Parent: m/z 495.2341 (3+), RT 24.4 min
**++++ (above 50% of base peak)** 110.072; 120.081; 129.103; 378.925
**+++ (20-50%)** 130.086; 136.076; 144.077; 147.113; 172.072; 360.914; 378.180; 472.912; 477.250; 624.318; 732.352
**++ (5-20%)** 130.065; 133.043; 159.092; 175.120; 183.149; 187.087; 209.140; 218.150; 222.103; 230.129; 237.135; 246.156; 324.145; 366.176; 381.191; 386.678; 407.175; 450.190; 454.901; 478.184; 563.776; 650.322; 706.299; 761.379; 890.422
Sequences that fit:
  [Carbamyl]-QWHVEHFVC[Carbamidomethyl]AK (prob. 99%)
Mods: carbamylation on the N-terminus and carbamidomethylation on C9; Calculated mass: 1482.6827 Da; Mass error: -1.5 ppm; Intensity explained: 69%; Bond coverage: 9 of 10; Measured neutral mass: 1482.680 Da; Stretches of unproven order: H3-V4
Ions assigned: 110.072 -> imm(H), 120.081 -> imm(F), 129.103 -> y1-H2O, 378.180 -> y3, 130.086 -> y1-NH3, 147.113 -> y1, 477.250 -> y4, 172.072 -> b1, 624.318 -> y5, 144.077 -> a1, 218.150 -> y2, 159.092 -> imm(W), 324.145 -> int(WH), 478.184 -> b3-NH3, 209.140 -> int(HV-CO), 133.043 -> imm(C(cam)), 563.776 -> y9^2, 407.175 -> int(FVC[Carbamidomethyl]), 366.176 -> int(HVE), 706.299 -> b5-NH3, 381.191 -> y6^2, 237.135 -> int(HV), 890.422 -> y7, 761.379 -> y6

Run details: Sample organism: Homo sapiens. Experimental condition: material: lung tissue; clinical group: lung squamous cell carcinoma tumor; method: label-free LC-MS/MS, Q Exactive, basic reversed-phase fractionation; fraction: bRPLC fraction 11. Peptides were produced with trypsin as the protease. Fragmentation was carried out by HCD.